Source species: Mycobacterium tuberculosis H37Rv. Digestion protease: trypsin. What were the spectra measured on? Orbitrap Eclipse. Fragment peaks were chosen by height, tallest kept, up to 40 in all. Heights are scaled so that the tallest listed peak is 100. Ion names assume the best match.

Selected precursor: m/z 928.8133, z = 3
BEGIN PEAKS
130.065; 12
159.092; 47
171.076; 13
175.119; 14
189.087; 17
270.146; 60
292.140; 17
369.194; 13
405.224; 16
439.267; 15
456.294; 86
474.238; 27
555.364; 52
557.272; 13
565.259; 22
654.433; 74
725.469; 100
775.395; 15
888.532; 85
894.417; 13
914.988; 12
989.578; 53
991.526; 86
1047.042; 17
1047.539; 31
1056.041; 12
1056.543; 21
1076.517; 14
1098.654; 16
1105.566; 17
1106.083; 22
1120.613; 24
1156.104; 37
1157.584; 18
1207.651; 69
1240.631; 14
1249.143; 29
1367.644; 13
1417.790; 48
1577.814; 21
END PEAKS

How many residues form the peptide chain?
Number of residues: 25.

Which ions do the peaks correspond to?
y1 at 175.119; y4 at 456.294; y5 at 555.364; y6 at 654.433; y7 at 725.469; y8 at 888.532; y9 at 989.578; y10 at 1120.613; y11 at 1207.651; y13 at 1417.790; y14 at 1577.814; y18²⁺ at 991.526; y19²⁺ at 1056.041; y21²⁺ at 1156.104; y22²⁺ at 1249.143; b2 at 189.087; b4 at 474.238; b12 at 1367.644; y4-NH3 at 439.267; y19-H2O²⁺ at 1047.042; y19-NH3²⁺ at 1047.539; y22-NH3²⁺ at 1240.631; b2-H2O at 171.076; b3-H2O at 270.146; b5-H2O at 557.272; b10-H2O at 1076.517; internal PGH at 292.140; internal PGHI at 405.224; internal PGHIC(cam) at 565.259; Imm-W at 159.092; y19²⁺ iso1 at 1056.543

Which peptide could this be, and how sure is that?
TSVWTVEPGHIC(cam)PISMTYAVVPALR [99%]

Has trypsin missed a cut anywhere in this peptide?
Missed sites: 0.

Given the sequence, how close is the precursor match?
The calculated m/z equals 928.8119; accordingly, the error equals +1.5 ppm.

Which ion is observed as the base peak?
The ion y7 gives the peak at m/z 725.469; it corresponds to the last 7 residues (AVVPALR), charge 1+.